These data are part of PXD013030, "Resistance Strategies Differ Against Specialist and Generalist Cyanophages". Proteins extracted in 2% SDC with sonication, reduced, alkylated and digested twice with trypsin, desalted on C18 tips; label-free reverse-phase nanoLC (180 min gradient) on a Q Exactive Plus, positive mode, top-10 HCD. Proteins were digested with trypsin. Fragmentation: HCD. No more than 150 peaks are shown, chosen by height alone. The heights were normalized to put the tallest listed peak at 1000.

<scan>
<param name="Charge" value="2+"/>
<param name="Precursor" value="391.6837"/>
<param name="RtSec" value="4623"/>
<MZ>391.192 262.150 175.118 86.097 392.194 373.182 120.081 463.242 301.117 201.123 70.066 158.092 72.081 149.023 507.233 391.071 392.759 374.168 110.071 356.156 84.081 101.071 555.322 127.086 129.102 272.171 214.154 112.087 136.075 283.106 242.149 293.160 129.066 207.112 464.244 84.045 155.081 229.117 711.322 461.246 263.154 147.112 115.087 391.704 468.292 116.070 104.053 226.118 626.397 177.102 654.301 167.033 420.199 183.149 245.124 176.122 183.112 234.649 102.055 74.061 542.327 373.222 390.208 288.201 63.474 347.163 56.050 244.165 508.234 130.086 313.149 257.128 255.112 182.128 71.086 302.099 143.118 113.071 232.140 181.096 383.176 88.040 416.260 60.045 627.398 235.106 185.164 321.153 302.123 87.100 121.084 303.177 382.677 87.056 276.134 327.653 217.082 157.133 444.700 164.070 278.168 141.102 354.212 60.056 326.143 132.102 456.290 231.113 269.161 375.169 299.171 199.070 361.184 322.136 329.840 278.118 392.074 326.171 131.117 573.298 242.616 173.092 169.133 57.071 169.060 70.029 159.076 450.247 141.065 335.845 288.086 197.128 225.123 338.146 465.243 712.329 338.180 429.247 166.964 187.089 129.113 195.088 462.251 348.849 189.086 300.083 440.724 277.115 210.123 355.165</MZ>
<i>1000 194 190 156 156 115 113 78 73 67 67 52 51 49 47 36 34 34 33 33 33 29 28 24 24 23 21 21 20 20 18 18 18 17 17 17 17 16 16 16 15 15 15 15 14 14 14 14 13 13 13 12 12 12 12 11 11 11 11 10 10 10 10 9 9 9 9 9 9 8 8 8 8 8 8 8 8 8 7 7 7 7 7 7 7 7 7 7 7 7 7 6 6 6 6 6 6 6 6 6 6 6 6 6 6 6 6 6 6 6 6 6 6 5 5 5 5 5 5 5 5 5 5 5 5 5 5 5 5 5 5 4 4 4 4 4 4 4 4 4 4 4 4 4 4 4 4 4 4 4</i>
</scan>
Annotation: imm(S) at 60.045, imm(N) at 87.056, a2 at 101.071, imm(M) at 104.053, imm(R-NH3) at 112.087, imm(F) at 120.081, imm(F) 13C at 121.084, b2 at 129.066, imm(R) at 129.113, y1-NH3 at 158.092, y1 at 175.118, y1 13C at 176.122, b3 at 276.134, y5 2+ at 327.653, y6-H2O 2+ at 347.163, parent-H2O 2+ at 382.677, y3 at 420.199, y4 at 507.233, y4 13C at 508.234, y5 at 654.301, y6 at 711.322, y6 13C at 712.329
ID: AGFSNMR [0.95]
Modified residues: none; Formula: C32H51N11O10S; Monoisotopic mass: 781.3541 Da; Error: -1.6 ppm; Cleavages seen: 5 of 6; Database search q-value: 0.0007; Observed mass: 781.353 Da; Specificity: one end was not made by the enzyme